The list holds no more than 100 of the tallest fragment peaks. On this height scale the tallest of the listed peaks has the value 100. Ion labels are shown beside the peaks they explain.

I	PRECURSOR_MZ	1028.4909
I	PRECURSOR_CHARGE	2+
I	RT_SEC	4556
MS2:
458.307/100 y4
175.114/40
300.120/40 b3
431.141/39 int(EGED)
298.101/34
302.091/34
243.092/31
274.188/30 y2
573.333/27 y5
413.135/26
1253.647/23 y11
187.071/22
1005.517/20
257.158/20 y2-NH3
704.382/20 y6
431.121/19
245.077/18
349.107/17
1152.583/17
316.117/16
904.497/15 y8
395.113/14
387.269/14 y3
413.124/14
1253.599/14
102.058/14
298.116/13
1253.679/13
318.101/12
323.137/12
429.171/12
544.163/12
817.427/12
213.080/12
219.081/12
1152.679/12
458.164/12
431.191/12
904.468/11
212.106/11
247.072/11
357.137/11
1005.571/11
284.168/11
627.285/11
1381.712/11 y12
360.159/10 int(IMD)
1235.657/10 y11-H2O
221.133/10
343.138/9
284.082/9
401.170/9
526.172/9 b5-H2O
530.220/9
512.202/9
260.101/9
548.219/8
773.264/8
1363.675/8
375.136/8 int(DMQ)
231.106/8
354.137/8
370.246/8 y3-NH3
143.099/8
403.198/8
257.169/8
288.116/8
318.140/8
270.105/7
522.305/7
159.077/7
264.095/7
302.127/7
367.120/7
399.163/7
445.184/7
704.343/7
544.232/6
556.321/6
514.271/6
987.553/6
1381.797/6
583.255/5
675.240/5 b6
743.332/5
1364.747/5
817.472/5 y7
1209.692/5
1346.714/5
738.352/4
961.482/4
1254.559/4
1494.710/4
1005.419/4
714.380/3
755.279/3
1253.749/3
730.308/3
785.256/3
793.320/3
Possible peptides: {"(+42.01)-AEGEDMQTFTSIMDALVR": 0.99}
PTMs: acetylation on the N-terminus
Chemical formula: C86H138N22O32S2
Calculated mass: 2054.9289 Da
Precursor error: +18.6 ppm
Backbone bonds with an ion: 10 of 17
Protein: Tripartite motif-containing protein 46 (Trim46, A0A0G2JXN2)
Neutral mass: 2054.967 Da
Order not fixed by the main ion series: A1-G3, E4-M6, T8-T10, V17-R18

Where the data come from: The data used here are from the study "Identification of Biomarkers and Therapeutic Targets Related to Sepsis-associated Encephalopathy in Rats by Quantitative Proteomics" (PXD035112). Sample from Rattus norvegicus. The study looks for brain proteins altered in sepsis-associated encephalopathy in a rat model. Rats got cecal ligation and puncture (CLP) or sham surgery, whole brains were taken 24 h later, and pooled brain lysates from both groups were compared by isobaric-labelled quantitative proteomics. Experimental condition: strain: Sprague-Dawley; material: whole brain tissue; time: 24 h after surgery; mixed groups: cecal ligation and puncture sepsis and sham surgery. Proteins were cut into peptides with trypsin. Instrument for these spectra: TripleTOF 5600.